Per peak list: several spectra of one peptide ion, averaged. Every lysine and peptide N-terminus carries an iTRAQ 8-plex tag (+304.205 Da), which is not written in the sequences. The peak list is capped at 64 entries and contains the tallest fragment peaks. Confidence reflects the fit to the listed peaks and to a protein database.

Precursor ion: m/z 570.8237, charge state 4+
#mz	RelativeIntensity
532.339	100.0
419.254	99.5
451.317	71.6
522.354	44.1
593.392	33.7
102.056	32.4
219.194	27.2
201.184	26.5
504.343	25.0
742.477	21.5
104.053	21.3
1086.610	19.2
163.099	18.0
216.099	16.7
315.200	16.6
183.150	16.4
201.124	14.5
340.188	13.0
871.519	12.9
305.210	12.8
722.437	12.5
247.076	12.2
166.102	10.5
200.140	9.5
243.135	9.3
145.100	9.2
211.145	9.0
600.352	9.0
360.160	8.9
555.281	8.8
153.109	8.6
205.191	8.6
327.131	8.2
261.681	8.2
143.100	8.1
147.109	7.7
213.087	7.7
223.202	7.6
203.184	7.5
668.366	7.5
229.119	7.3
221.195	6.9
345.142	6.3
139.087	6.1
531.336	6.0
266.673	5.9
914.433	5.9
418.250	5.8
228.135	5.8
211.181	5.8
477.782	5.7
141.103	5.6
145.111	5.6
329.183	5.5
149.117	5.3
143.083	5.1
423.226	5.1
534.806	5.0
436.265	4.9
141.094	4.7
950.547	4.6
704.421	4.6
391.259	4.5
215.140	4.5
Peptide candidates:
1. NLPIETNIMDLEAAK - 0.99
Formula: C86[13C]14H170N24[15N]2O31S
Theoretical neutral mass: 2279.2656 Da
Backbone bonds with an ion: 10 of 14
Taxon: Escherichia coli
Fragment assignments: 102.056 immonium E, 104.053 immonium M, 143.083 int AA, 183.150 int LP-CO, 200.140 int NI-CO, 201.124 int DL-CO, 211.145 int LP, 215.140 int IE-CO, 216.099 int TN, 228.135 int NI, 229.119 int DL, 243.135 int IE, 247.076 int MD, 261.681 y2++, 305.210 intact tag, 327.131 int ETN-H2O, 329.183 int TNI, 340.188 int PIE, 345.142 int ETN, 360.160 int IMD, 391.259 a1, 419.254 b1, 451.317 y1, 504.343 a2, 522.354 y2, 532.339 b2, 555.281 int PIETN, 593.392 y3, 668.366 int PIETNI, 704.421 y4-H2O, 722.437 y4, 742.477 b4, 871.519 b5, 950.547 y6, 1086.610 b7

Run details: The sample analysed here came from Escherichia coli. The technique used to fragment the peptides was HCD.